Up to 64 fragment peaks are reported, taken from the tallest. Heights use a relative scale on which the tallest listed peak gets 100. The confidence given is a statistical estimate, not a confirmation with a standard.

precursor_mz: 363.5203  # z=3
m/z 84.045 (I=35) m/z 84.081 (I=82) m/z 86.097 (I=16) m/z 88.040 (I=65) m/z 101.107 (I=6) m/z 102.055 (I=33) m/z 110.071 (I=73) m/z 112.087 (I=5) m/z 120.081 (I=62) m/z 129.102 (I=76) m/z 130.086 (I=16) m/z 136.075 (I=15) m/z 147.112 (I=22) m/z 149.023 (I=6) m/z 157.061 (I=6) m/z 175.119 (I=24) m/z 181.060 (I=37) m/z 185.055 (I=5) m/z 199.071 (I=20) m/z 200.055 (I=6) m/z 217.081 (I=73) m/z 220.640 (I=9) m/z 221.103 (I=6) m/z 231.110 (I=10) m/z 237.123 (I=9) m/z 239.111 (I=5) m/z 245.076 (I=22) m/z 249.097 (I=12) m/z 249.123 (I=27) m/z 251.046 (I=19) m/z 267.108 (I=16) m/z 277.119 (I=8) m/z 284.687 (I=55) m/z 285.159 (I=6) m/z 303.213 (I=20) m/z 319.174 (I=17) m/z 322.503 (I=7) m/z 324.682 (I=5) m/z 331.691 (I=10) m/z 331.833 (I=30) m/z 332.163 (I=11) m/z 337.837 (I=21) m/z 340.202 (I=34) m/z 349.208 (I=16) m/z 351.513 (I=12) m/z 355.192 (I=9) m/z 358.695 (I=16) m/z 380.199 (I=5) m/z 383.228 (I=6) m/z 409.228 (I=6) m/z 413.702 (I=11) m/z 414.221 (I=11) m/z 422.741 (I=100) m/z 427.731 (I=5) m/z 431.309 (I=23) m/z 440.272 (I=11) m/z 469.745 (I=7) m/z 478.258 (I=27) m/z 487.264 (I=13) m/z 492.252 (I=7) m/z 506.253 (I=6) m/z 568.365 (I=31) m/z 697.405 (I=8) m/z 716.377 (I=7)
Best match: DEFEHKRK (prob. 99%)
PTMs: none
Molecular formula: C47H73N15O15
Monoisotopic mass: 1087.5411 Da
Error: -1.8 ppm
Explained intensity: 70%
Bond coverage: 7 of 7
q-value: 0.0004
From protein: Heat shock 70 kDa protein 1A (HSPA1A, P0DMV8)
Protein positions: 590-597
Observed mass: 1087.539 Da
Residues whose order the peaks leave open: none
Fragment matches: 147.112 -> y1, 303.213 -> y2, 431.309 -> y3, 568.365 -> y4, 284.687 -> y4 2+, 697.405 -> y5, 349.208 -> y5 2+, 422.741 -> y6 2+, 487.264 -> y7 2+, 245.076 -> b2, 129.102 -> y1-H2O, 130.086 -> y1-NH3, 340.202 -> y5-H2O 2+, 478.258 -> y7-H2O 2+, 88.040 -> a1, 217.081 -> a2, 239.111 -> internal-EH-CO, 249.097 -> internal-EH-H2O, 249.123 -> internal-EF-CO, 267.108 -> internal-EH, 277.119 -> internal-EF, 84.045 -> E-H2O immonium, 84.081 -> K-NH3 immonium, 101.107 -> K immonium, 102.055 -> E immonium, 110.071 -> H immonium, 112.087 -> R-NH3 immonium, 120.081 -> F immonium

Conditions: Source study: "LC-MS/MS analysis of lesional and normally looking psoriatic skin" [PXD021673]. The sample is from Homo sapiens. Conditions of this sample: material: healthy skin; clinical group: healthy volunteer. The protease here was trypsin. Fragmentation by HCD; spectra measured on Q Exactive.